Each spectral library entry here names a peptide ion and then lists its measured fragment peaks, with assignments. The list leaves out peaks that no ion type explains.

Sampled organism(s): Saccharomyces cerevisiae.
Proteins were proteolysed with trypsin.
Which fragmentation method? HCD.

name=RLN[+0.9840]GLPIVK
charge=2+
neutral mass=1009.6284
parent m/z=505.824
129.103  79 [y1-18]
130.087  45 [y1-17]
147.113  85 [y1]
246.183  38 [y2]
270.194  8 [b2]
326.694  29 [b6(2+)]
385.221  56 [b3]
442.243  8 [b4]
456.319  7 [y4]
527.335  10 [a5]
555.328  100 [b5]
626.427  16 [y6]
737.469  51 [a7]
765.467  77 [b7]
836.544  29 [a8]
864.530  21 [b8]
Assignment confidence: very strong, 99%

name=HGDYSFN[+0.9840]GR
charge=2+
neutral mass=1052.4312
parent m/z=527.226
110.072  100 [imm. H]
120.081  6 [imm. F]
136.077  10 [imm. Y]
167.094  6 [a2]
175.121  12 [y1]
195.089  10 [b2]
207.114  8 [internal SF-28]
232.141  23 [y2]
235.108  5 [internal SF]
310.117  5 [b3]
744.328  6 [y6]
859.373  5 [y7]
916.392  13 [y8]
Assignment confidence: strong, 90%